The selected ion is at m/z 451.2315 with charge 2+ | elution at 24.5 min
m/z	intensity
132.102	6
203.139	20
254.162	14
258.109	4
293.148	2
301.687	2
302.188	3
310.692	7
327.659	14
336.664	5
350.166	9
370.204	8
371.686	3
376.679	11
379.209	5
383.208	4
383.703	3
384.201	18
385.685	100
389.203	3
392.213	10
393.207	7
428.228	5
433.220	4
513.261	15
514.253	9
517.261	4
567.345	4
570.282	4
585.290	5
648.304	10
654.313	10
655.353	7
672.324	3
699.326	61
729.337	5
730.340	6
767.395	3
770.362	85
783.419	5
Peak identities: 132.102 y1; 203.139 y2; 389.203 y4; 517.261 y6; 648.304 y7; 254.162 b2; 513.261 b5; 570.282 b6; 699.326 b7; 350.166 b7++; 770.362 b8; 385.685 b8++; 376.679 b8-H2O++; 258.109 internal AGE
Rank 1: RPMGAGEAL (confidence 99%)
PTMs: none; Calculated mass: 900.4487 Da; Error: -0.3 ppm; Protein: Interleukin enhancer-binding factor 3 (ILF3, Q12906); Order not shown by the fragments: R1-P2, G4-A5

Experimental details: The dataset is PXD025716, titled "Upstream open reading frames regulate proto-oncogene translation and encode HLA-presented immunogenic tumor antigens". The material is from Homo sapiens. Experimental condition: material: CD34-enriched hematopoietic progenitor cells from mobilized blood; clinical group: benign (no hematological malignancy); extract: HLA class I peptides (W6/32 immunoaffinity); method: nano-LC-MS/MS, Orbitrap Fusion Lumos, CID, positive. The analysis was done without digesting the sample with a protease. Fragmentation = CID.